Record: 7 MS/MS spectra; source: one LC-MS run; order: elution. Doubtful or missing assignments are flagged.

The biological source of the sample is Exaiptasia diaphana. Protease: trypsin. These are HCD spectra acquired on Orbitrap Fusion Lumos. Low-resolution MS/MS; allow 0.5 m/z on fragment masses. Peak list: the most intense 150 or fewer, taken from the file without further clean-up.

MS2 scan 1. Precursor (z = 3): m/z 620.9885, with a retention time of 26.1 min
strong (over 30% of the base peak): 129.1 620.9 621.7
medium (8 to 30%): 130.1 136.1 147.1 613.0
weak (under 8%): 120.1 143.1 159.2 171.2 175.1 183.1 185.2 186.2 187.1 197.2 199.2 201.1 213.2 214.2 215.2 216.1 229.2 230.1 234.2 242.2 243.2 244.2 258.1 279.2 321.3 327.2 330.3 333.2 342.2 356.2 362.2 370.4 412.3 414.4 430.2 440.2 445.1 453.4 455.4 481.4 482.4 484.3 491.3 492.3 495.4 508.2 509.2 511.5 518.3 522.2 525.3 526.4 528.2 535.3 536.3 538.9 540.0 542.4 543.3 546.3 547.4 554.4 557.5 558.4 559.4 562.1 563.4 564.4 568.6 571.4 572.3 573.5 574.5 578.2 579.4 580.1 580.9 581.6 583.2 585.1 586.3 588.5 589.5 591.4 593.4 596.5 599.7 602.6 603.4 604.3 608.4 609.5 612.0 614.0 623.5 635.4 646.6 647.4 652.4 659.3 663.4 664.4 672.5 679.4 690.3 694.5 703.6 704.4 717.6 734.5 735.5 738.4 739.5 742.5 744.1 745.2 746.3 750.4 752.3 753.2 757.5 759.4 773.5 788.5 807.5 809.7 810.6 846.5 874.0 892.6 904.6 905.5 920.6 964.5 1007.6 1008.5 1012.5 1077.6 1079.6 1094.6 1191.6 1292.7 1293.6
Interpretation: IKNVITDDDEAKGQWK picked at isotope +1
Reliability: confident
Runners-up: none
Annotation: {"129.1": "y1-H2O", "147.1": "y1", "159.2": "imm W", "214.2": "a2", "242.2": "b2", "333.2": "y2", "356.2": "b3", "455.4": "b4", "481.4": "y8^2", "518.3": "y4", "538.9": "y9^2", "596.5": "y10^2", "652.4": "b6-NH3", "703.6": "y12^2", "717.6": "y6", "846.5": "y7", "874.0": "y15^2", "1191.6": "y10", "1292.7": "y11", "1293.6": "y11+i"}

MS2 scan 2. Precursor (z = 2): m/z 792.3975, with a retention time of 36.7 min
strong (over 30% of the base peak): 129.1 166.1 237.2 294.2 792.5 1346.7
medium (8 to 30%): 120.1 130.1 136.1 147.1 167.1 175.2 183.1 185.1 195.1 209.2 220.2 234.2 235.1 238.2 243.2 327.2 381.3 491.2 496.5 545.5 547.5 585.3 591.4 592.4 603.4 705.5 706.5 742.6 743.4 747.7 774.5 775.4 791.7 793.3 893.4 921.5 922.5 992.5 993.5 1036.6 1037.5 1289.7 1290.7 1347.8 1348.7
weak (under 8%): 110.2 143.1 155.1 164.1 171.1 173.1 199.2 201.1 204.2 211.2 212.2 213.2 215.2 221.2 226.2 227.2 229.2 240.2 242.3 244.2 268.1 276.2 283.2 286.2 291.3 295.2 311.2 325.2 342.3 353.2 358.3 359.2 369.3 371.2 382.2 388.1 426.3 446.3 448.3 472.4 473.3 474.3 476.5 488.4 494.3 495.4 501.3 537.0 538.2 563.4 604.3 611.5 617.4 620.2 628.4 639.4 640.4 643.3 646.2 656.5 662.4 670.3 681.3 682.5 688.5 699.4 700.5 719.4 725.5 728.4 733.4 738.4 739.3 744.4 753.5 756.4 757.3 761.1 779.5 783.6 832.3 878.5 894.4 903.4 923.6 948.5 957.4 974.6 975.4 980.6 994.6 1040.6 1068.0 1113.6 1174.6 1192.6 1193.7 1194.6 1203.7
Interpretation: VHGPGVDTDNPLFSK picked at isotope +1
Reliability: confident
Runners-up: none
Annotation: {"110.2": "imm H", "120.1": "imm F", "129.1": "y1-H2O", "147.1": "y1", "209.2": "a2", "234.2": "y2", "237.2": "b2", "276.2": "b3-H2O", "294.2": "b3", "381.3": "y3", "382.2": "y3+i", "448.3": "b5", "494.3": "y4", "547.5": "b6", "591.4": "y5", "662.4": "b7", "688.5": "y6-NH3", "705.5": "y6", "706.5": "y6+i", "742.6": "y14^2", "878.5": "b9", "903.4": "y8-H2O", "921.5": "y8", "974.6": "b10-H2O", "992.5": "b10", "993.5": "b10+i", "1036.6": "y9", "1037.5": "y9+i", "1192.6": "y11", "1289.7": "y12", "1346.7": "y13", "1347.8": "y13+i"}

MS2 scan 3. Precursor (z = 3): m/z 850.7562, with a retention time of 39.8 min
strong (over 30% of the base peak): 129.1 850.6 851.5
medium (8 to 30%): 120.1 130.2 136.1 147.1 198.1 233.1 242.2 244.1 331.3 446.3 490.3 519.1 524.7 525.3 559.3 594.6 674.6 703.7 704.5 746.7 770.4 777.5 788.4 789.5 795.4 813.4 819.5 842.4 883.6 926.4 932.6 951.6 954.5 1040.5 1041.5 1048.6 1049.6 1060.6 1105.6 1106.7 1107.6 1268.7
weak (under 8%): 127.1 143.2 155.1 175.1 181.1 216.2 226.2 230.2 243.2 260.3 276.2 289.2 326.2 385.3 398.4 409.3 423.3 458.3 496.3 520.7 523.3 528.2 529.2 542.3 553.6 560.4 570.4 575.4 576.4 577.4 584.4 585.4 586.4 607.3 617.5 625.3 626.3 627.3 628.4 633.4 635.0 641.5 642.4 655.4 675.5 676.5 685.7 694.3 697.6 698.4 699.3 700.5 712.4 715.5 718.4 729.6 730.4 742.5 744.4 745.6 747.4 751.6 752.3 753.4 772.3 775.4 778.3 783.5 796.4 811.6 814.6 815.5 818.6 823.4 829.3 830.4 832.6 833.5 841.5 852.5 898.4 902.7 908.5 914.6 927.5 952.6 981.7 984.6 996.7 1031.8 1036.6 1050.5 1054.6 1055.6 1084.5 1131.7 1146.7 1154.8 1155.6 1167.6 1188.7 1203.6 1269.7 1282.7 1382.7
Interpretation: LKPSSHSESTINYGPYNDIDALK picked at isotope +1
Reliability: confident
Runners-up: none
Annotation: {"129.1": "y1-H2O", "136.1": "imm Y", "147.1": "y1", "242.2": "b2", "260.3": "y2", "331.3": "y3", "409.3": "b4-NH3", "446.3": "y4", "496.3": "b5-NH3", "559.3": "y5", "584.4": "b11^2", "633.4": "b6-NH3", "635.0": "y11^2", "641.5": "b12^2", "751.6": "b14^2", "770.4": "y7-H2O or y21^3", "788.4": "y7", "789.5": "y7+i", "842.4": "y15^2", "951.6": "y8", "952.6": "y8+i", "1036.6": "b10-H2O", "1048.6": "y9", "1049.6": "y9+i", "1054.6": "b10", "1105.6": "y10", "1106.7": "y10+i", "1154.8": "y21^2", "1167.6": "b11", "1268.7": "y11", "1269.7": "y11+i", "1382.7": "y12"}

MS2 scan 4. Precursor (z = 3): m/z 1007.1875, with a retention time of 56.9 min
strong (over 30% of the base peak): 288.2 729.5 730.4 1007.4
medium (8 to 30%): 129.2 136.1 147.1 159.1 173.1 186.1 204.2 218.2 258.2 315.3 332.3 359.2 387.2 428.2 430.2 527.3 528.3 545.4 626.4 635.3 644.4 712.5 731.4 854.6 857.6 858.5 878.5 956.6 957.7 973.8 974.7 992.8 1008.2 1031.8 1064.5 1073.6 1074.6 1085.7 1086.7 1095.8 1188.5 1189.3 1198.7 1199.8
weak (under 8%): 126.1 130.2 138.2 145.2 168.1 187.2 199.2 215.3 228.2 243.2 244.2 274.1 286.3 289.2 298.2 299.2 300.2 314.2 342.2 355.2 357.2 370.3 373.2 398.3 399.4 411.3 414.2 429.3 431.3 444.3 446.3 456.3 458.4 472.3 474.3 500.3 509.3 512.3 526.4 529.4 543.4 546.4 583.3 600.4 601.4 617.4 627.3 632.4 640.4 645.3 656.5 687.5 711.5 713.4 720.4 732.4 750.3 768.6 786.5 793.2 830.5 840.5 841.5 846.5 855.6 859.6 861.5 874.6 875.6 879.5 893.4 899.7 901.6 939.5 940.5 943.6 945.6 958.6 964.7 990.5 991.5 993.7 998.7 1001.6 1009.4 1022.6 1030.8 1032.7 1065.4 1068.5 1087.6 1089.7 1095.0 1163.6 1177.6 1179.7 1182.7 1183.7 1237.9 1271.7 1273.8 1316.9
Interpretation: TADVSAVWKDPTYTGDILEVKPSNVNAK picked at isotope +1
Reliability: confident
Runners-up: none
Annotation: {"129.2": "y1-H2O", "136.1": "imm Y", "145.2": "a2", "147.1": "y1", "159.1": "imm W", "173.1": "b2", "218.2": "y2", "288.2": "b3", "314.2": "y3-H2O", "315.3": "y3-NH3", "332.3": "y3", "359.2": "a4", "387.2": "b4", "446.3": "a5", "456.3": "b5-H2O", "474.3": "b5", "527.3": "b6-H2O or y5-H2O", "545.4": "y5", "546.4": "y5+i", "626.4": "b7-H2O", "627.3": "b7-H2O+i", "632.4": "y6", "644.4": "b7", "645.3": "b7+i", "711.5": "y7-H2O", "712.5": "y7-NH3", "713.4": "y7-NH3+i", "729.5": "y7", "730.4": "y7+i", "768.6": "b14^2", "793.2": "y15^2", "830.5": "b8", "840.5": "y8-NH3", "854.6": "b16^2", "857.6": "y8", "858.5": "y8+i", "874.6": "y16^2", "939.5": "y9-NH3", "956.6": "y9", "957.7": "y9+i", "973.8": "y18^2", "1073.6": "b10", "1074.6": "b10+i", "1085.7": "y10", "1086.7": "y10+i", "1188.5": "y21^2", "1198.7": "y11", "1199.8": "y11+i", "1271.7": "b12", "1316.9": "y24^2"}

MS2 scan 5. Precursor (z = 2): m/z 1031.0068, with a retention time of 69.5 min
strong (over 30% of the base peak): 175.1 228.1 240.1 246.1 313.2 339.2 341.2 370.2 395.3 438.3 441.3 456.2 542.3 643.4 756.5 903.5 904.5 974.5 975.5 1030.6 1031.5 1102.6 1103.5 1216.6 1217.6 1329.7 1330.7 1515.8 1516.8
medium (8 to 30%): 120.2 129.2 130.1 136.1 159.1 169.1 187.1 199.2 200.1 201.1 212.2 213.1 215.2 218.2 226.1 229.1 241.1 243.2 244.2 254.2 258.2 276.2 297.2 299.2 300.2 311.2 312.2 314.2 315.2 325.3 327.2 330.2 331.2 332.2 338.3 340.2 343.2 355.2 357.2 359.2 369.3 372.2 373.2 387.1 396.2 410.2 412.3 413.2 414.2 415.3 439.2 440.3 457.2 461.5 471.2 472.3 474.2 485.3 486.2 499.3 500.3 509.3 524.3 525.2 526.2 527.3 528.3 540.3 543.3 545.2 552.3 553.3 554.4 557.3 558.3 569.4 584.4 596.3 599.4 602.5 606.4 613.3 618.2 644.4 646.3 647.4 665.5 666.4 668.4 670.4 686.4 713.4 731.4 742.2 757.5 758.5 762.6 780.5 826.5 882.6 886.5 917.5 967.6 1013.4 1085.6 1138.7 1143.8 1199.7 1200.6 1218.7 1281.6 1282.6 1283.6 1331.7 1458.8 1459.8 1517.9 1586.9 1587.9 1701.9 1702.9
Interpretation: SGTIDAGELNQAFLTFGYR picked at isotope +1
Reliability: confident
Runners-up: none
Annotation: {"120.2": "imm F", "136.1": "imm Y", "175.1": "y1", "218.2": "a3", "228.1": "b3-H2O", "246.1": "b3", "331.2": "a4", "338.3": "y2", "341.2": "b4-H2O", "359.2": "b4", "395.3": "y3", "396.2": "y3+i", "456.2": "b5-H2O", "457.2": "b5-H2O+i", "474.2": "b5", "524.3": "y4-H2O", "525.2": "y4-NH3", "527.3": "b6-H2O", "542.3": "y4", "545.2": "b6", "584.4": "b7-H2O", "602.5": "b7", "643.4": "y5", "644.4": "y5+i", "665.5": "y11^2", "713.4": "b8-H2O", "731.4": "b8", "756.5": "y6", "757.5": "y6+i", "826.5": "b9-H2O", "886.5": "y7-NH3", "903.5": "y7", "904.5": "y7+i", "974.5": "y8", "975.5": "y8+i", "1085.6": "y9-NH3", "1102.6": "y9", "1103.5": "y9+i", "1216.6": "y10", "1217.6": "y10+i", "1329.7": "y11", "1330.7": "y11+i", "1458.8": "y12", "1459.8": "y12+i", "1515.8": "y13", "1516.8": "y13+i", "1586.9": "y14", "1587.9": "y14+i", "1701.9": "y15", "1702.9": "y15+i"}

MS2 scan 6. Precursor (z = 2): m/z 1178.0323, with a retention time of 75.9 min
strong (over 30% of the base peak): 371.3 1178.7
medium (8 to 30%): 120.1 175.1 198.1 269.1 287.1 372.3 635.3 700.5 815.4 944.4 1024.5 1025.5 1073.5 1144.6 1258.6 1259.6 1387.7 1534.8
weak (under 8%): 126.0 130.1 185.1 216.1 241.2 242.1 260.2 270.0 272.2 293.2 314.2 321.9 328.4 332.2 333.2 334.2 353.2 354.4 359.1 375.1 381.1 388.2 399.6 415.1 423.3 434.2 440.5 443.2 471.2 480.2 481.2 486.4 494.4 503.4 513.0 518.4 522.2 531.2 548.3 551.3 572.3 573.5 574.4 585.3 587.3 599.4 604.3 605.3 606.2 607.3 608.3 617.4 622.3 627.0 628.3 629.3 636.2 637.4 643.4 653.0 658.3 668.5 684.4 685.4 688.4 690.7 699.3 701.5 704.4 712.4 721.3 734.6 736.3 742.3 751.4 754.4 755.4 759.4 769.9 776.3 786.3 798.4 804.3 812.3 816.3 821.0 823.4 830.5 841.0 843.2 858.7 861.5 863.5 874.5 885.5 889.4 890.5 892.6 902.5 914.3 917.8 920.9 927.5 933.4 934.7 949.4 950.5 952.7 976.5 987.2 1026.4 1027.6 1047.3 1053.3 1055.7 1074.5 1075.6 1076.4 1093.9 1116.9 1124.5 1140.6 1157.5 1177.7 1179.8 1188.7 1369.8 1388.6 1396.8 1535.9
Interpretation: [Carbamidomethyl]-ASAFNSWFENAEEDLTDPVR
Reliability: leaning
Runners-up: none
Annotation: {"120.1": "imm F", "175.1": "y1", "198.1": "b2-H2O", "216.1": "b2", "269.1": "b3-H2O", "287.1": "b3", "371.3": "y3", "372.3": "y3+i", "434.2": "b4", "486.4": "y4", "531.2": "b5-NH3", "548.3": "b5", "587.3": "y5", "607.3": "a6", "617.4": "b6-H2O", "635.3": "b6", "636.2": "b6+i", "700.5": "y6", "701.5": "y6+i", "798.4": "y7-NH3", "804.3": "b7-NH3", "815.4": "y7", "816.3": "y7+i", "927.5": "y8-NH3", "944.4": "y8", "950.5": "b8-H2O", "1073.5": "y9", "1074.5": "y9+i", "1144.6": "y10", "1258.6": "y11", "1259.6": "y11+i", "1387.7": "y12", "1388.6": "y12+i", "1534.8": "y13", "1535.9": "y13+i"}

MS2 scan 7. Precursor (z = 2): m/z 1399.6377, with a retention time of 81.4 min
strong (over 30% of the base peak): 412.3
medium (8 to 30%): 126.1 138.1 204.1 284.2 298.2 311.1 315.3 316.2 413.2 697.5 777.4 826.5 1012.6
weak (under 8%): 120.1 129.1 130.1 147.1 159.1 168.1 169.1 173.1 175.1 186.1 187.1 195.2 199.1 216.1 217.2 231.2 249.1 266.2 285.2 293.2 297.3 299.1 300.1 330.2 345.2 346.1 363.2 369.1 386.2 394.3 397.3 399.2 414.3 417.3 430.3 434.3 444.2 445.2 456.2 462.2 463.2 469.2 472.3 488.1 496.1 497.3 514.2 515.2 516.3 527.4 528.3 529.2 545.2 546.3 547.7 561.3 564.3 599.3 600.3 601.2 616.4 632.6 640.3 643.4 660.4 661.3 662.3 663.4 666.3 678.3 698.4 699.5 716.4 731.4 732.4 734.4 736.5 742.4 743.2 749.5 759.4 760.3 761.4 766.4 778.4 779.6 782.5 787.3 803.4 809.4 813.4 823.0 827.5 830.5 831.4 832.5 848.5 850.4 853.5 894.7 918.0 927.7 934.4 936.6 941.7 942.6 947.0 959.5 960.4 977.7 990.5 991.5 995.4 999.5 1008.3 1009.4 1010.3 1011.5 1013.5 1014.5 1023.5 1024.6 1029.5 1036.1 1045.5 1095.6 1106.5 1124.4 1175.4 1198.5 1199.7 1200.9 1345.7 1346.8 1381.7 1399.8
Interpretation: DTVFTNVAETSDGDFWWEGLDPPAK picked at isotope +1
Reliability: confident
Runners-up: none
Annotation: {"120.1": "imm F", "147.1": "y1", "159.1": "imm W", "199.1": "b2-H2O", "297.3": "y3-H2O", "298.2": "b3-H2O", "315.3": "y3", "316.2": "b3", "394.3": "y4-H2O", "412.3": "y4", "413.2": "y4+i", "445.2": "b4-H2O", "527.4": "y5", "546.3": "b5-H2O", "564.3": "b5", "640.3": "y6", "660.4": "b6-H2O", "678.3": "b6", "697.5": "y7", "698.4": "y7+i", "749.5": "a7", "760.3": "b7-NH3", "761.4": "b7-NH3+i", "777.4": "b7", "778.4": "b7+i", "809.4": "y8-NH3", "826.5": "y8", "827.5": "y8+i", "830.5": "b8-H2O", "831.4": "b8-NH3", "848.5": "b8", "959.5": "b9-H2O", "1012.6": "y9", "1013.5": "y9+i", "1198.5": "y10", "1199.7": "y10+i", "1345.7": "y11", "1346.8": "y11+i"}